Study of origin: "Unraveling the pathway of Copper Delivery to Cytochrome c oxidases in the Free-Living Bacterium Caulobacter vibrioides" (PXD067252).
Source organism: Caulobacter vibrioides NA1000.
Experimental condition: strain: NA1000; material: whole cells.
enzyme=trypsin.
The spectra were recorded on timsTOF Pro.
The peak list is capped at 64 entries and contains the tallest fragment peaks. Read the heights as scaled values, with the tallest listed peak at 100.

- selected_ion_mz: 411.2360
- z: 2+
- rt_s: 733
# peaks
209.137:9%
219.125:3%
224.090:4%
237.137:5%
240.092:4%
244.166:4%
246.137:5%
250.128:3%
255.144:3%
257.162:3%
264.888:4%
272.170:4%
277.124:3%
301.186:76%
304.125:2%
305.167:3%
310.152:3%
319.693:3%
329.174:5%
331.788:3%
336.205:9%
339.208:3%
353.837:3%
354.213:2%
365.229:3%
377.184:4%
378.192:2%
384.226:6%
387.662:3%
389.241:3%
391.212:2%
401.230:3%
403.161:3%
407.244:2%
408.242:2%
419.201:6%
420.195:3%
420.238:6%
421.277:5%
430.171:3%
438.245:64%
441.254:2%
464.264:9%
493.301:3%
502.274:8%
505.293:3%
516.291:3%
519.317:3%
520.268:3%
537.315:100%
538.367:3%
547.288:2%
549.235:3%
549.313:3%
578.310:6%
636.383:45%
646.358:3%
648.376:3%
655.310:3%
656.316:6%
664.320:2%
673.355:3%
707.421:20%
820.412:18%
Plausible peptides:
* GGAVVHGPK, near certain, 99%
Mods: none; Chemical formula: C36H60N12O10; Monoisotopic mass: 820.4555 Da; Precursor error: +2.3 ppm; Explained intensity: 64%; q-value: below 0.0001; Source protein: tRNA-specific adenosine deaminase (tadA, A0A0H3C334); Location: 115-123; Organism: Caulobacter vibrioides
Peak annotations: y5 537.32, y3 301.19, y4 438.25, y6 636.38, y7 707.42, int VVH 336.21, b7 578.31, y4-H2O 420.24, b5 384.23, b8-H2O^2 329.17, y2 244.17, int VHGP 391.21, y7^2 354.21